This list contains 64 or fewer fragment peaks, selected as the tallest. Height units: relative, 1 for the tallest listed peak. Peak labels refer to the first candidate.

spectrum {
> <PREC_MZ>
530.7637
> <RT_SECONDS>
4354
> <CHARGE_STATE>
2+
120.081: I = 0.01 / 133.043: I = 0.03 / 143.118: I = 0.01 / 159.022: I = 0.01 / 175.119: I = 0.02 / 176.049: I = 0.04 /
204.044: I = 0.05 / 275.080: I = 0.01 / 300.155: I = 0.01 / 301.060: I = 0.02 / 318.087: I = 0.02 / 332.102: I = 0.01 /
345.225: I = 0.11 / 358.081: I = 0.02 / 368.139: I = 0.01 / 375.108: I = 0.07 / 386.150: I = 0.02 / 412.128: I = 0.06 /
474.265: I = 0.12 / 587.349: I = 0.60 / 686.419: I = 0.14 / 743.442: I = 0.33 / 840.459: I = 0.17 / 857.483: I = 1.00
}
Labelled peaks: 175.119 y1; 345.225 y3; 474.265 y4; 587.349 y5; 686.419 y6; 743.442 y7; 857.483 y8; 204.044 b1; 318.087 b2; 375.108 b3; 840.459 y8-NH3; 301.060 b2-NH3; 358.081 b3-NH3; 176.049 a1; 300.155 int. LEG; 133.043 imm C(cam)
Ranked matches:
  (+43.01)-C(+57.02)NGVLEGIR	90%
PTMs: carbamylation on the N-terminus and carbamidomethylation on C1
Molecular formula: C42H73N15O15S
Calculated monoisotopic mass: 1059.5131 Da
Error: -0.3 ppm
Explained intensity: 95%
Backbone bonds with an ion: 7 of 8
Measured neutral mass: 1059.513 Da

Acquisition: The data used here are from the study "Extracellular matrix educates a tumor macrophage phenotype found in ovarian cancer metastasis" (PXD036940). This one is from Homo sapiens. Recorded for this sample: clinical group: ovarian cancer metastasis; extract: ECM enrichment, urea solubilization, trypsin digest. The proteins underwent trypsin digestion. Mass spectrometer: Q Exactive.